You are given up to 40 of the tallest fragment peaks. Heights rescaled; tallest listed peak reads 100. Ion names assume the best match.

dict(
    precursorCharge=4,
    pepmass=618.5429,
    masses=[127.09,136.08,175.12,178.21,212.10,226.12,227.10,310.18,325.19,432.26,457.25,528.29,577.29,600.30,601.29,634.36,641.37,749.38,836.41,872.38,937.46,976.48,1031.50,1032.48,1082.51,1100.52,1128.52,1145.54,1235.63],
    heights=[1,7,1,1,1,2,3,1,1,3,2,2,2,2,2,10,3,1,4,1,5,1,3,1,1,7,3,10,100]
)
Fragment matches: y2 +YK = 310.18 | y5 +PNL = 634.36 | y6 +D = 749.38 | y7 +S = 836.41 | y8 +T = 937.46 | y9 +Y = 1100.52 | b5 = 577.29 | b9 = 1031.50 | b10 +N = 1145.54 | y9-H2O = 1082.51 | b10-NH3 = 1128.52 | a2 = 127.09 | PNL internal = 325.19 | imm(Y) = 136.08
Best match: GPWVHPEIDNPEYTSDPNLYK (prob. 0.90)
Modified residues: none; Chemical formula: C113H159N27O36; Monoisotopic mass: 2470.1441 Da; Bond coverage: 9 of 20; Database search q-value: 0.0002; Organism: Trichoplusia ni

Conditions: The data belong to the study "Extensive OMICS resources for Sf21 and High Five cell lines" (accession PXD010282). Species in the dataset: Spodoptera frugiperda and Trichoplusia ni. Sample conditions: strain: High Five; material: cells; extract: tryptic peptides, high pH reversed-phase prefractionated; method: MaxQuant Andromeda peak list, HCD FTMS. The peptides come from proteins digested with trypsin. Note that fragments of known charge are reported as if singly charged.